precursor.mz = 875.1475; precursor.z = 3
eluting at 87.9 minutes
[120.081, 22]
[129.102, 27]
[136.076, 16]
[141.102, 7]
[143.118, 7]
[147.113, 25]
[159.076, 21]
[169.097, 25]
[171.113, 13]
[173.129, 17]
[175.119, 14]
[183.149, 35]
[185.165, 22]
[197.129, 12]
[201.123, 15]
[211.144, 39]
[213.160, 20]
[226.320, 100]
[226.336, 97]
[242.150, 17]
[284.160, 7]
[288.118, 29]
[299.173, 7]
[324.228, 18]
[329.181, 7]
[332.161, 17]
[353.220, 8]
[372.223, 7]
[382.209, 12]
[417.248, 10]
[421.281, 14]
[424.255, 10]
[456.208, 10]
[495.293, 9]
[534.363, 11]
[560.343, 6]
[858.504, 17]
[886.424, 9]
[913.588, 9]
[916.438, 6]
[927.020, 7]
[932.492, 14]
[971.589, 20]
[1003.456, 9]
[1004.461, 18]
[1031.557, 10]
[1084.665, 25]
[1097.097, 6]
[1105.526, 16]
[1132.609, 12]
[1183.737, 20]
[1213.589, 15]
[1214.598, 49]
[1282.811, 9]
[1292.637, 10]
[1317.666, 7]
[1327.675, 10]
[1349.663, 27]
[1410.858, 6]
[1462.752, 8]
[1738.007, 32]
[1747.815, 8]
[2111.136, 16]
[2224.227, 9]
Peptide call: LGAASLGSNDPETQVVLINAIKDVAK (99%)
PTMs: none
Molecular formula: C114H195N31O39
Calculated mass: 2622.4228 Da
Matched intensity: 29%
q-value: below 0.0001
Observed mass: 2622.421 Da
Annotated peaks:
- y1-H2O, 129.102
- a2, 143.118
- y1, 147.113
- b2, 171.113
- y2-NH3, 201.123
- b3, 242.150
- int(INA), 299.173
- int(TQV), 329.181
- b5-H2O, 382.209
- int(PETQ), 456.208
- b6-H2O, 495.293
- y5, 560.343
- y8, 858.504
- b10, 886.424
- y17 2+, 927.020
- y9, 971.589
- y10, 1084.665
- y11, 1183.737
- y12, 1282.811
- y13, 1410.858
- y16, 1738.007
- y20, 2111.136
- y21, 2224.227
Looks chimeric with: SAELGC(+57.02)TVDEVESLIK (2+, m/z 875.43): b2 159.076, b3 288.118, y8 932.492, y9 1031.557, y10 1132.609, y11 1292.637, y12 1349.663, y13 1462.752

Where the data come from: The biological source of the sample is Rattus norvegicus. Experimental condition: strain: Brown Norway; material: visual cortex; treatment: orchiectomy. The proteins underwent trypsin digestion. Instrument: Orbitrap Exploris 480.